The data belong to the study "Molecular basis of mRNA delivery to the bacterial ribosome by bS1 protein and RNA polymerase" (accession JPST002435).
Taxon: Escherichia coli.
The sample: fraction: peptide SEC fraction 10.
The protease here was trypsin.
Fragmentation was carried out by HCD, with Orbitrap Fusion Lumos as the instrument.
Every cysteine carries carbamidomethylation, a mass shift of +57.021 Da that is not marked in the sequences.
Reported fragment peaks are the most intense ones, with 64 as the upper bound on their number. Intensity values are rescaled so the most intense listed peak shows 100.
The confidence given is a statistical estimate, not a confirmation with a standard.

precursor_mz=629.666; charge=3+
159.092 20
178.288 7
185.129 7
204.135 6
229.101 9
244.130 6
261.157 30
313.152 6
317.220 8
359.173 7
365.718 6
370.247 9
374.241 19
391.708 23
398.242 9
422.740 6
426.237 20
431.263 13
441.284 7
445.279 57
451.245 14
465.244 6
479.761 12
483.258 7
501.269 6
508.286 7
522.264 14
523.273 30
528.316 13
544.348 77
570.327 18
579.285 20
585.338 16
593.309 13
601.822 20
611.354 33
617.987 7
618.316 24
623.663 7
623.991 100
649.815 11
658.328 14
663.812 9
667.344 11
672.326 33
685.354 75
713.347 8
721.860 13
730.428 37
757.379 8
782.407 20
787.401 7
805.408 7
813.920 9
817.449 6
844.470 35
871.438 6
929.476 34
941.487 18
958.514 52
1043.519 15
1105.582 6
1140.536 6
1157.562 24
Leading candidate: KQLAEDPFNNWVALNK, 99%
Modifications: none | Molecular formula: C86H131N23O25 | Monoisotopic mass: 1885.9686 Da | Explained intensity: 78% | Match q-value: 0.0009 | Source protein: Small ribosomal subunit protein bS1 (rpsA, P0AG69) | Termini: one end was not made by the enzyme | Residues whose order the peaks leave open: K1-L3, N15-K16
Fragment ions: 159.092 Imm-W | 185.129 int LA | 244.130 y2-NH3 | 261.157 y2 | 359.173 int PFN | 365.718 y6++ | 370.247 b3 | 374.241 y3 | 391.708 b7++ | 398.242 int VALN | 422.740 y7++ | 441.284 b4 | 445.279 y4 | 465.244 b8++ | 479.761 y8++ | 522.264 b9++ | 544.348 y5 | 570.327 b5 | 579.285 b10++ | 593.309 y10-NH3++ | 601.822 y10++ | 623.663 parent-H2O+++ | 623.991 parent-NH3+++ | 663.812 b11-NH3++ | 667.344 b6-H2O | 672.326 b11++ | 685.354 b6 | 713.347 b12-NH3++ | 721.860 b12++ | 730.428 y6 | 757.379 b13++ | 782.407 b7 | 805.408 b14-NH3++ | 813.920 b14++ | 844.470 y7 | 871.438 y15-NH3++ | 929.476 b8 | 941.487 y8-NH3 | 958.514 y8 | 1043.519 b9 | 1105.582 y9 | 1140.536 b10-NH3 | 1157.562 b10